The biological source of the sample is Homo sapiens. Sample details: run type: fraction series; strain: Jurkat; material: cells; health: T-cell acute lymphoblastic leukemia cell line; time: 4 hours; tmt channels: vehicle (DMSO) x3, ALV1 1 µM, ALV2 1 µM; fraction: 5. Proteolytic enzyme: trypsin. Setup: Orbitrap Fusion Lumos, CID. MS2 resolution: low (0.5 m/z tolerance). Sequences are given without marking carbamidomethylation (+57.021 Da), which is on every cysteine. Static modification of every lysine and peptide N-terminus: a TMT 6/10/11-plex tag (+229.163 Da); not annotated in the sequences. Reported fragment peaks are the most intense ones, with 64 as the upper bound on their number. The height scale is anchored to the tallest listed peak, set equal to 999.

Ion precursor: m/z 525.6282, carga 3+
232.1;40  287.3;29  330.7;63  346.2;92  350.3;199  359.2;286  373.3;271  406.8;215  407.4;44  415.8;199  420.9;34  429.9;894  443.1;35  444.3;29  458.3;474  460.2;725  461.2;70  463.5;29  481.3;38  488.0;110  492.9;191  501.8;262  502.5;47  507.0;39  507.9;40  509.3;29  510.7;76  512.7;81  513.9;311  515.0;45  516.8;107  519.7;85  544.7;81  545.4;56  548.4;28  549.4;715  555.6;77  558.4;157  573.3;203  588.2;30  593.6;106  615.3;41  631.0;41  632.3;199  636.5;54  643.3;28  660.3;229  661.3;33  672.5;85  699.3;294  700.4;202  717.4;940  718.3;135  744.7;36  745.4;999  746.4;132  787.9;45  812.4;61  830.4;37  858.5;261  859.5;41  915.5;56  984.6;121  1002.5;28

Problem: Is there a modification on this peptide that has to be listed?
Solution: Modifications to report: none.

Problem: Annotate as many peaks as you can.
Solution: y2 +GR (232.1), y3 +N (346.2), y4 +N (460.2), y5 +L (573.3), y5^2 (287.3), y6 +S (660.3), y6^2 (330.7), y7 +G (717.4), y7^2 (359.2), y8 +I (830.4), y8^2 (415.8), b4 (632.3), b5 +L (745.4), b5^2 (373.3), b6 +I (858.5), b6^2 (429.9), b7 +G (915.5), b7^2 (458.3), b8 +S (1002.5), b8^2 (501.8), b9^2 +L (558.4), b11^2 +NN (672.5), y6-NH3 (643.3), y7-H2O (699.3), y7-H2O^2 (350.3), y8-H2O (812.4), y8-H2O^2 (406.8), b8-H2O (984.6), b8-H2O^2 (492.9), b9-H2O^2 (549.4), p-H2O^3 (519.7), y4 M+1 (461.2), y6 M+1 (661.3), y7 M+1 (718.3), b5 M+1 (746.4), b6 M+1 (859.5)

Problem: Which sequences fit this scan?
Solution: SISDLIGSLNNGR
Posterior probability: 0.99